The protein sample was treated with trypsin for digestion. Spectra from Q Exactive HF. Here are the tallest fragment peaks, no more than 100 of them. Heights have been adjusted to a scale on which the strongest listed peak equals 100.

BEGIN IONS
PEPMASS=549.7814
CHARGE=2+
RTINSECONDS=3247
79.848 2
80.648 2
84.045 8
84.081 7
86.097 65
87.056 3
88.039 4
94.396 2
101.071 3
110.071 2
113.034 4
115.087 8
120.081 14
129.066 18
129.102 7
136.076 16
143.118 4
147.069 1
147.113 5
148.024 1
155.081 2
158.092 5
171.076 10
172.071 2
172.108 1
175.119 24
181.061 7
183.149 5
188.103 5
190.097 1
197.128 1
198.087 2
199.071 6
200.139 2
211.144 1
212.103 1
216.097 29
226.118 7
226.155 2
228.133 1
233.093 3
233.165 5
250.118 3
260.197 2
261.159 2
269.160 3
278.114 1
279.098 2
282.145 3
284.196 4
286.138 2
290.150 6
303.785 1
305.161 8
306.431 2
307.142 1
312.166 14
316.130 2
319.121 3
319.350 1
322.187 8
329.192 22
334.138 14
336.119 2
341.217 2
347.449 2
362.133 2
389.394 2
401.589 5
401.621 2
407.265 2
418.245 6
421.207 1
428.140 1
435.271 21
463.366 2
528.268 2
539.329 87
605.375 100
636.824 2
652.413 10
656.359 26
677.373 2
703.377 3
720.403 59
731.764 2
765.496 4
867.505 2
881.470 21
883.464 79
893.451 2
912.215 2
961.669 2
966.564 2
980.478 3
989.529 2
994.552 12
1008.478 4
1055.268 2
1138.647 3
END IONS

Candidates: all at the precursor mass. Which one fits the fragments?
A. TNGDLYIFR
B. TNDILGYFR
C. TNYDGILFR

Option C: TNYDGILFR.

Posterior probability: 99%
Assignments:
86.097: immonium L/I
87.056: immonium N
88.039: immonium D
120.081: immonium F
136.076: immonium Y
158.092: y_1-NH3
175.119: y_1
188.103: a_2
198.087: b_2-H2O
199.071: b_2-NH3
216.097: b_2
233.165: internal LF-CO
250.118: internal NY-CO
261.159: internal LF
278.114: internal NY
279.098: internal YD
284.196: internal GIL
286.138: internal DGI
305.161: y_2-NH3
322.187: y_2
336.119: internal YDG
362.133: b_3-NH3
418.245: y_3-NH3
435.271: y_3
605.375: y_5
703.377: y_6-NH3
720.403: y_6
883.464: y_7
980.478: y_8-NH3
Another precursor seems to contribute: KPTTIDPQLIPIPGR (3+, m/z 549.32): b_2 226.155, y_3 329.192, y_5 539.329, y_6 652.413, b_6 656.359, y_7 765.496, b_8 881.470, b_9 994.552